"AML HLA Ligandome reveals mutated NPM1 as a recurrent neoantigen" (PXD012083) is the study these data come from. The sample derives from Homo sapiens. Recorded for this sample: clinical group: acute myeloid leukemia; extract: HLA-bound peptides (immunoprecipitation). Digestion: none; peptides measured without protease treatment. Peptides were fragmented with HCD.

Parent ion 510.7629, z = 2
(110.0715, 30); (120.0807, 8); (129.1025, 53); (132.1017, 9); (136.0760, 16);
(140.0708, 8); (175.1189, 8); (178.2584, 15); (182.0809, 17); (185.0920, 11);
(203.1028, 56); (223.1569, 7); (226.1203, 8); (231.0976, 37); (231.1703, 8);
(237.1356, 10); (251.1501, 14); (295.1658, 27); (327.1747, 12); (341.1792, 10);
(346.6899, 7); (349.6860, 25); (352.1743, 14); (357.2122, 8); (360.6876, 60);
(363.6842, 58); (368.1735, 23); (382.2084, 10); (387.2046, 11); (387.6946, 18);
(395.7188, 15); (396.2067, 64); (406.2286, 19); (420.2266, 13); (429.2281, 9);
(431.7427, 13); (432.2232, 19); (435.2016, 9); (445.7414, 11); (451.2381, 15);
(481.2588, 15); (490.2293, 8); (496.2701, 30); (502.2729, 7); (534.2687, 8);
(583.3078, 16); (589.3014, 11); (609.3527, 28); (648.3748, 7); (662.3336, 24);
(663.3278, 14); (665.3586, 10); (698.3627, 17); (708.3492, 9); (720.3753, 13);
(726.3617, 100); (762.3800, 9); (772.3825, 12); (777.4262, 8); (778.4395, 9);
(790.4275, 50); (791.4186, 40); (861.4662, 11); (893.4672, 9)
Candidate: TEKMVHIY, 99%
Mods: none; Monoisotopic mass: 1019.5110 Da; Precursor error: +0.2 ppm; Share of listed intensity explained: 51%; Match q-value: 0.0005; From protein: E3 ubiquitin-protein ligase RFWD3 (RFWD3, Q6PCD5); Protein positions: 764-771; Organism: Homo sapiens; Order not shown by the fragments: T1-E2
Fragment annotation: 182.08 -> y1, 295.17 -> y2, 432.22 -> y3, 662.33 -> y5, 790.43 -> y6, 395.72 -> y6^2, 231.10 -> b2, 490.23 -> b4, 589.30 -> b5, 726.36 -> b6, 363.68 -> b6^2, 420.23 -> b7^2, 387.20 -> y6-NH3^2, 451.24 -> y7-H2O^2, 341.18 -> b3-H2O, 708.35 -> b6-H2O, 203.10 -> a2, 698.36 -> a6, 223.16 -> int(HI-CO), 237.14 -> int(VH), 251.15 -> int(HI), 368.17 -> int(MVH), 481.26 -> int(MVHI), 496.27 -> int(KMVH), 110.07 -> imm(H), 136.08 -> imm(Y)
Further peaks fit a co-eluting peptide: KDLPEHAVL, 2+, precursor 511.29. Ions: 132.10 -> y1, 231.17 -> y2, 357.21 -> b3, 583.31 -> b5, 665.36 -> y6, 893.47 -> y8